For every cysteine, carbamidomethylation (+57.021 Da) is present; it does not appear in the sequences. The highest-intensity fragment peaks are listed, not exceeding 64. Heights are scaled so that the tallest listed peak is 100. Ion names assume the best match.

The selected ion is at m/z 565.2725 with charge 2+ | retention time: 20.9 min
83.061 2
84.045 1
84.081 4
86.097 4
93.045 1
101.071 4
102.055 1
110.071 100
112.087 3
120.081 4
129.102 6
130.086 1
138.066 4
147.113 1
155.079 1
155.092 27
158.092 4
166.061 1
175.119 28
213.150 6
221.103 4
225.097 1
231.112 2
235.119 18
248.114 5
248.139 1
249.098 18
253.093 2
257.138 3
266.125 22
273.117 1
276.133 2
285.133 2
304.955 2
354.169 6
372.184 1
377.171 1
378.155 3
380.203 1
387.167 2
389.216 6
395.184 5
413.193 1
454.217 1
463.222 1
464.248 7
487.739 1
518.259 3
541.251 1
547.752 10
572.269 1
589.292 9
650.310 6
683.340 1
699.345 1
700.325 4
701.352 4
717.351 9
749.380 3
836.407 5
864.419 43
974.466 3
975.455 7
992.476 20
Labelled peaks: 84.05 is immonium E-H2O, 101.07 is immonium Q, 102.06 is immonium E, 110.07 is immonium H, 112.09 is immonium R-NH3, 120.08 is immonium F, 158.09 is y1-NH3, 175.12 is y1, 248.11 is b2-H2O, 248.14 is QF-CO internal, 249.10 is b2-NH3, 266.13 is b2, 273.12 is y2-NH3, 276.13 is QF internal, 372.18 is y3-NH3, 389.22 is y3, 395.18 is b3-H2O, 413.19 is b3, 487.74 is y8-H2O^2, 518.26 is y4, 541.25 is b4, 572.27 is y5-NH3, 589.29 is y5, 699.35 is y6-H2O, 700.33 is y6-NH3, 717.35 is y6, 864.42 is y7, 974.47 is y8-H2O, 975.46 is y8-NH3, 992.48 is y8
Top candidate: HQFQAEVDR [0.99]
Modifications: none | Error: -0.7 ppm | Bond coverage: 7 of 8 | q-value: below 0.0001 | Source protein: Histidine kinase/HSP90-like ATPase domain-containing protein (DPMN_005153, A0A9D4MS56) | Species: Dreissena polymorpha | Neutral mass: 1128.530 Da | Order not fixed by the main ion series: V7-D8

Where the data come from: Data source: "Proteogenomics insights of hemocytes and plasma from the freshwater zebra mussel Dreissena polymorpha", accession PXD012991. The sample comes from Dreissena polymorpha. Digestion of the proteins employed trypsin. Run on Q Exactive.